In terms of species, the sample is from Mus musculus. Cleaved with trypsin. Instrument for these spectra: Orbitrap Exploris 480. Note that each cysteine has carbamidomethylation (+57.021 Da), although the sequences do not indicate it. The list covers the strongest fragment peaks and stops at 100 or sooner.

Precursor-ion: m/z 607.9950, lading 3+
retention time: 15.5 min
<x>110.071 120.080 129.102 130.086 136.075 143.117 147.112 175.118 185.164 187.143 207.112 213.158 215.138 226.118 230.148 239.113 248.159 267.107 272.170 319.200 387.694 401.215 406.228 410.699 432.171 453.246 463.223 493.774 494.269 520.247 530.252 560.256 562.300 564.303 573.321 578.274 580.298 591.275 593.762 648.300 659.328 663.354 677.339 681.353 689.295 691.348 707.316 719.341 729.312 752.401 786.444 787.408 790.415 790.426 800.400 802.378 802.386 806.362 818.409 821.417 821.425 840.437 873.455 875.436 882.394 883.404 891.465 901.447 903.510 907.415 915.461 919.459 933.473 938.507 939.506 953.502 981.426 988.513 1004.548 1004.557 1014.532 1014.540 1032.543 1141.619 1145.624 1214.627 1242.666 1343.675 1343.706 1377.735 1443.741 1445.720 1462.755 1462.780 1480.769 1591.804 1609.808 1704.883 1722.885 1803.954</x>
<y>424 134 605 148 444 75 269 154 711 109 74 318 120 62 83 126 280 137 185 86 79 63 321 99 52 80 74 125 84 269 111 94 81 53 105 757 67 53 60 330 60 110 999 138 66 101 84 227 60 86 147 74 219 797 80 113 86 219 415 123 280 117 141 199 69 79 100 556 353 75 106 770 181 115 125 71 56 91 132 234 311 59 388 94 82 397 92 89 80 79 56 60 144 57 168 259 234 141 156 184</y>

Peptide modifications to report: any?
None.

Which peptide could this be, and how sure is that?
{"VLEHTTHTLLVGDSATK": 0.99}

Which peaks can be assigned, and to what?
y7 at 677.339, y8 at 790.426, b8 at 919.459, y6 at 578.274, a2 at 185.164, y1-18 at 129.102, b8-18 at 901.447, H immonium at 110.071, b7 at 818.409, b9 at 1032.543, y9 at 903.510, y4 at 406.228, b2 at 213.158, y2 at 248.159, y1 at 147.112, y15-18 at 1591.804, y15 at 1609.808, y10 at 1004.557, a7 at 790.415, y14 at 1480.769, y16 at 1722.885, y1-17 at 130.086, y14-18 at 1462.755, y16-18 at 1704.883, b6 at 681.353, int(EH) at 267.107, a9 at 1004.548, int(HT) at 239.113, y10-18^2+ at 493.774, int(TL) at 215.138, int(TL-28) at 187.143, b10^2+ at 573.321, a8 at 891.465, y11 at 1141.619, y12 at 1242.666, y10-17^2+ at 494.269, y2-18 at 230.148, b10 at 1145.624, b5-18 at 562.300, int(THTL) at 453.246, y13 at 1343.706, b7-18 at 800.400, y7-18 at 659.328, b9-18 at 1014.540

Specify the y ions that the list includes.
y1, y2, y4, y6, y7, y8, y9, y10, y11, y12, y13, y14, y15 and y16.